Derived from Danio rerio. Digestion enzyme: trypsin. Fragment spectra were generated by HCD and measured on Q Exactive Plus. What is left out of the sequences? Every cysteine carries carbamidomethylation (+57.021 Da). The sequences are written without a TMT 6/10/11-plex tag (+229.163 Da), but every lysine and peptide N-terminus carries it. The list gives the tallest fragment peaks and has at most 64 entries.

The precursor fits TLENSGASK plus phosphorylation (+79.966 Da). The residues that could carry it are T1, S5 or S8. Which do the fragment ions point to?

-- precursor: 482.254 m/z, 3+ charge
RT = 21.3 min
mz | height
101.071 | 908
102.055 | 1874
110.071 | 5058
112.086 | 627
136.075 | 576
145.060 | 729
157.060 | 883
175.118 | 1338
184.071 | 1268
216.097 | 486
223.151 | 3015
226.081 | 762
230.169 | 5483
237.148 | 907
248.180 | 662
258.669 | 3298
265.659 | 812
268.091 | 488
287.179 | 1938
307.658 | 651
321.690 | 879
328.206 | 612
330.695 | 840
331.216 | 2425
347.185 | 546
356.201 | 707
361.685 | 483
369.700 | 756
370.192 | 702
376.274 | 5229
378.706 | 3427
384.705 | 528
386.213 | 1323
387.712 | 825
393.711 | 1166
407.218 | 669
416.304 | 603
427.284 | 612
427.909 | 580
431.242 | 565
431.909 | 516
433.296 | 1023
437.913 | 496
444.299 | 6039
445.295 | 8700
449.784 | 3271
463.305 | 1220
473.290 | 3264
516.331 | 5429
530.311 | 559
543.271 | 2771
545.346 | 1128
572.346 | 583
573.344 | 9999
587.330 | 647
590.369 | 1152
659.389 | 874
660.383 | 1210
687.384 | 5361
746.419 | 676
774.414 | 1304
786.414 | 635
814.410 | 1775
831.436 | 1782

The observation of y2+ at 543.271, b5+ at 774.414 and b6+ at 831.436 is consistent with S8 and inconsistent with S5. ion(s): b2+ at 444.299, b3+ at 573.344 and b4+ at 687.384 | fits: S8 | does not fit: T1. The peptide is TLENSGAS(ph)K, with the modification on S8.

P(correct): 99%
Fragment annotation: {"Imm-E": 102.055, "internal-SG": 145.060, "internal-SGA": 216.097, "y2-H3PO4++": 223.151, "cleaved tag": 230.169, "y3-H3PO4++": 258.669, "y4-H3PO4++": 287.179, "y3++": 307.658, "y5-H3PO4++": 330.695, "b1+": 331.216, "y1+": 376.274, "a2+": 416.304, "b2+": 444.299, "y2-H3PO4+": 445.295, "y3-H3PO4+": 516.331, "y2+": 543.271, "a3+": 545.346, "b3+": 573.344, "a4+": 659.389, "y5-H3PO4+": 660.383, "b4+": 687.384, "a5+": 746.419, "b5+": 774.414, "b6-NH3+": 814.410, "b6+": 831.436}